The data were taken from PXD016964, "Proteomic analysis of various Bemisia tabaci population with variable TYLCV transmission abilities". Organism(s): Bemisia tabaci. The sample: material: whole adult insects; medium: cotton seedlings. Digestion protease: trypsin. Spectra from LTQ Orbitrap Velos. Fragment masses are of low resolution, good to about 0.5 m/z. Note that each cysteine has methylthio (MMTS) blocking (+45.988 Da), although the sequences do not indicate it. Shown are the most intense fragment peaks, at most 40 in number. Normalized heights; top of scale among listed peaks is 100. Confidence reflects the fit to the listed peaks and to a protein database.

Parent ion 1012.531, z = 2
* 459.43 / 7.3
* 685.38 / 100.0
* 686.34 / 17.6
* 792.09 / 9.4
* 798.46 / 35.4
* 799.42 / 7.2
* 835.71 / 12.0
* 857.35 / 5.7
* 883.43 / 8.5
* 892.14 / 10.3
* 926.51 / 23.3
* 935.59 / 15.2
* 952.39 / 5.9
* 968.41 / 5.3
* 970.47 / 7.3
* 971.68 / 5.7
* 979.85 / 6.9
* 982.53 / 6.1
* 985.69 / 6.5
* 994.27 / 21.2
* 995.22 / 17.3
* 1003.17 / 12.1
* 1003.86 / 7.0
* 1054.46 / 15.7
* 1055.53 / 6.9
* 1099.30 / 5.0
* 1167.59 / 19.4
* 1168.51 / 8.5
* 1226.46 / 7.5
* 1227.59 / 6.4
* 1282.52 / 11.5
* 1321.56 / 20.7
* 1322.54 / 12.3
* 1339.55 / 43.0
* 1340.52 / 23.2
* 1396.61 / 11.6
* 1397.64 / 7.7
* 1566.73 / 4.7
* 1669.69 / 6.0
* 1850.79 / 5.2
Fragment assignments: y_4 459.43, y_6 685.38, y_7 798.46, y_8 926.51, y_9 1054.46, y_10 1167.59, y_11 1282.52, y_12 1396.61, y_13^2 792.09, y_14 1669.69, y_14^2 835.71, y_15^2 892.14, y_16^2 935.59, b_8 857.35, b_9 970.47, b_11 1226.46, b_12 1339.55, b_9-H2O 952.39, b_12-H2O 1321.56, precursor-H2O^2 1003.17, y_6 M+1 686.34, y_7 M+1 799.42, y_9 M+1 1055.53, y_10 M+1 1168.51, b_11 M+1 1227.59, b_12-H2O M+1 1322.54, b_12 M+1 1340.52, y_12 M+1 1397.64
Shortlist:
1) GPSLSWNDIQKLPENAVR (confidence 99%)
Mods: none
Elemental formula: C89H142N26O28
Calculated monoisotopic mass: 2023.0487 Da
Matched intensity: 83%
Backbone bonds with an ion: 12 of 17
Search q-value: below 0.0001
Order not shown by the fragments: G1-P2, P13-E14, N15-R18